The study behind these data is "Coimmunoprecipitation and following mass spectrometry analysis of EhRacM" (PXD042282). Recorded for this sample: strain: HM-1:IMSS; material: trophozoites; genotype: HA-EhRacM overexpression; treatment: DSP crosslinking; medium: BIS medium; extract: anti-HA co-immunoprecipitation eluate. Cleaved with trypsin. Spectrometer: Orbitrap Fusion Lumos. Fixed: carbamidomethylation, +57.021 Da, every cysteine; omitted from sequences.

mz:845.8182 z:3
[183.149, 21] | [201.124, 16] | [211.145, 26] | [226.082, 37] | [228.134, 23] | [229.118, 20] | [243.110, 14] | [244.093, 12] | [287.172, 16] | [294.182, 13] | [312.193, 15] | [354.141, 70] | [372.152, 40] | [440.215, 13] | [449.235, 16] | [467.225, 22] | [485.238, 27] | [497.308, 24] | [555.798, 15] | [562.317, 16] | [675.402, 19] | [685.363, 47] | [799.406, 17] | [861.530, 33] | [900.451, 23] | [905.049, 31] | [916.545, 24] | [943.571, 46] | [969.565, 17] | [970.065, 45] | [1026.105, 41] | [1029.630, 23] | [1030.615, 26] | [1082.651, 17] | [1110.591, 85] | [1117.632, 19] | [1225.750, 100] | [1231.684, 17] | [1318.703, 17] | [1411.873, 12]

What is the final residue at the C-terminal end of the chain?
Lysine, K.

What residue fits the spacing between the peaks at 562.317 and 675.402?
Gap: 113.085 | Match: leucine or isoleucine (L/I) | Residue mass: 113.084

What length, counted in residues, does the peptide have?
24 residues in total.

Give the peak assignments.
449.235	y4
562.317	y5
675.402	y6
916.545	y9
1029.630	y10
1225.750	y12
861.530	y17^2
905.049	y18^2
969.565	y19^2
1026.105	y20^2
1082.651	y21^2
244.093	b2
372.152	b3
485.238	b4
226.082	b2-18
354.141	b3-18
467.225	b4-18
183.149	int PI-28
201.124	int LS
211.145	int PI
243.110	int NQ
287.172	int TGK
294.182	int PIT-18
312.193	int PIT
497.308	int PITGK

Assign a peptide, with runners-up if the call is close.
ENQLLESPITGKPVIGAIILSSQK 0.99